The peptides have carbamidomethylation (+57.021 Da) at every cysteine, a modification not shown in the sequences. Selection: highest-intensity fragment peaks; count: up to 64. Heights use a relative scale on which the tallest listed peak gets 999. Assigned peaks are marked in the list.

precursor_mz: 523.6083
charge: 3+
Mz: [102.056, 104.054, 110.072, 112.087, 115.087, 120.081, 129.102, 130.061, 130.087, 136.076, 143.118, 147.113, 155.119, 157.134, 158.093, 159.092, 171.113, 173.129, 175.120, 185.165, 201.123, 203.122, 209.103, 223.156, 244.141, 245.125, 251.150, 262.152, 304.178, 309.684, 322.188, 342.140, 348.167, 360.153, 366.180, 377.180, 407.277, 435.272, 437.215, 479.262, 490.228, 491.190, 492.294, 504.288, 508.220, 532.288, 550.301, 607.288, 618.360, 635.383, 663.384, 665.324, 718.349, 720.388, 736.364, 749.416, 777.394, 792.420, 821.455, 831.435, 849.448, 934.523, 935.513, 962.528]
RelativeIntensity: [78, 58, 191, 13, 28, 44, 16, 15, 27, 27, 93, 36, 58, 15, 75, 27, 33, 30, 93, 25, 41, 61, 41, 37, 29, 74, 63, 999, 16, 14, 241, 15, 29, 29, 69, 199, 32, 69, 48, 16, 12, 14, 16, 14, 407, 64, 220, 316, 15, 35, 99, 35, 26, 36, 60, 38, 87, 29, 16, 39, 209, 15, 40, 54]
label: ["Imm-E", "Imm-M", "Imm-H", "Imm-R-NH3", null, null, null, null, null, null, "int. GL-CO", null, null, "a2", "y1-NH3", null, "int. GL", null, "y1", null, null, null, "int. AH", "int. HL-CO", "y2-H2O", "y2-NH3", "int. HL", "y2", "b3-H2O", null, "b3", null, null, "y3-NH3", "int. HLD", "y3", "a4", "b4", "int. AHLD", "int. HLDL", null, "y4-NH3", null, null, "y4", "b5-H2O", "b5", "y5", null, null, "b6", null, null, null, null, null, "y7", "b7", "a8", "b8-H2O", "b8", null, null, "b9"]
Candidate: LAHLDLEGLVMDSR - 0.99
Mass error: +0.2 ppm
Bond coverage: 11 of 13
Organism: Neurospora crassa
Measured neutral mass: 1567.803 Da
Order not fixed by the main ion series: L1-H3

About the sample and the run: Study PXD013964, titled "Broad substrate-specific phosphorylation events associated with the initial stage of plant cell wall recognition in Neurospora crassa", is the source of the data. The sample was obtained from Neurospora crassa. Conditions of this sample: strain: FGSC 2489; genotype: wild type; medium: Vogel's salts, pre-grown on 2% sucrose; treatment: cellobiose; dose: 0.5%; time: 2 minute. Proteolysis: trypsin. The experiment used Q Exactive as its mass spectrometer.